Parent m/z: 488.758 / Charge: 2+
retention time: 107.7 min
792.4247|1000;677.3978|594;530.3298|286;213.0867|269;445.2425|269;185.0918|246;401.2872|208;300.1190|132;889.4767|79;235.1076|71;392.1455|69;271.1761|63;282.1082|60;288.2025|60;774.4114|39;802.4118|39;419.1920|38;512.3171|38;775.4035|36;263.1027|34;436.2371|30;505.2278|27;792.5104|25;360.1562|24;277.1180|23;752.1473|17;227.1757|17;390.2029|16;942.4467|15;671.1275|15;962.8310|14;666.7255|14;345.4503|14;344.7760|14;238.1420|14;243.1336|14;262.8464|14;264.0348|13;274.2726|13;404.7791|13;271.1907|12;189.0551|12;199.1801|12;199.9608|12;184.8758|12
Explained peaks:
| m/z | ion |
|---|---|
| 288.2025 | y2 |
| 401.2872 | y3 |
| 530.3298 | y4 |
| 677.3978 | y5 |
| 792.4247 | y6 |
| 889.4767 | y7 |
| 445.2425 | y7++ |
| 185.0918 | b2 |
| 300.1190 | b3 |
| 271.1761 | y2-NH3 |
| 512.3171 | y4-H2O |
| 774.4114 | y6-H2O |
| 775.4035 | y6-NH3 |
| 436.2371 | y7-H2O++ |
| 282.1082 | b3-H2O |
| 199.1801 | internal LI-CO |
| 213.0867 | internal PD |
| 227.1757 | internal LI |
| 235.1076 | internal DF-CO |
| 243.1336 | internal EL |
| 263.1027 | internal DF |
| 277.1180 | internal FE |
| 360.1562 | internal PDF |
| 390.2029 | internal FEL |
| 392.1455 | internal DFE |
| 505.2278 | internal DFEL |
Sequence: SPDFELIR, 0.99
Modified residues: none; Molecular formula: C44H69N11O14; Observed mass: 975.501 Da; Residues the ladder does not order: I7-R8

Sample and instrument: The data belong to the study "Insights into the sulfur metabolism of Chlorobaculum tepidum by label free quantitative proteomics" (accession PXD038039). Taxonomy: Chlorobaculum tepidum TLS. Experimental condition: material: whole cell lysate; time: 40 hours post incubation. Protease for the digest: trypsin. Fragmentation used: HCD.